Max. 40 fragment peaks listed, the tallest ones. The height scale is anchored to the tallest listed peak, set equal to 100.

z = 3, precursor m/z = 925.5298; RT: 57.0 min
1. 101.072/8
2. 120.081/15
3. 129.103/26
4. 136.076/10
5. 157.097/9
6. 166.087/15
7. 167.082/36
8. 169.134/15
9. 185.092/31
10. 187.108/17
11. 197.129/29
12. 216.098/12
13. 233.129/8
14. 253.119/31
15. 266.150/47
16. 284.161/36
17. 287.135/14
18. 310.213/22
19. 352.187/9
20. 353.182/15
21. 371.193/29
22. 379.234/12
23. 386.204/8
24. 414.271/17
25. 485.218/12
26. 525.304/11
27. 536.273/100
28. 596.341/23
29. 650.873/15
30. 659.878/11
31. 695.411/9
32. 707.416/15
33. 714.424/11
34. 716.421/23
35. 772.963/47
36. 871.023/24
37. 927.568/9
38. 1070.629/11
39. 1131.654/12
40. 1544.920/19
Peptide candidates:
1. KVSVPVIGGHSGVTIIPVISQAVPSVSF: 90%
Modifications: none | Chemical formula: C128H212N32O36 | Error: -2.4 ppm | Share of listed intensity explained: 89% | Stretches of unproven order: K1-V4, P5-T14, P17-V18, S20-A22, P24-S25
What each peak is: 101.072: Imm-Q; 120.081: Imm-F; 129.103: internal GV-CO; 157.097: internal GV; 166.087: y1; 167.082: internal PS-H2O; 169.134: internal VP-CO; 185.092: internal PS; 187.108: internal VS; 197.129: internal VP; 216.098: internal SQ; 253.119: y2; 266.150: internal SVP-H2O; 284.161: internal SVP; 287.135: internal SQA; 310.213: internal PVI; 352.187: y3; 371.193: internal PSVS; 386.204: internal SQAV; 414.271: b4; 525.304: internal PVISQ; 536.273: y5; 596.341: internal PVISQA; 650.873: b14-H2O²⁺; 659.878: b14²⁺; 707.416: b15-H2O²⁺; 716.421: b15²⁺; 772.963: b16²⁺; 871.023: b18²⁺; 927.568: b19²⁺; 1070.629: b22²⁺; 1544.920: b16

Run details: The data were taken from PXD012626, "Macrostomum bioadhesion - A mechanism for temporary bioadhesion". The sample was prepared from Macrostomum lignano. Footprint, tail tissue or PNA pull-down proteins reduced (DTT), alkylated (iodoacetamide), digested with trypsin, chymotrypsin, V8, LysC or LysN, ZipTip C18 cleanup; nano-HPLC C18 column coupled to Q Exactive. Sample conditions: strain: DV1; material: tail tissue; extract: deglycosylated. Enzyme used for proteolysis: Lys-N. Instrument used: Q Exactive. Fragmentation used: HCD.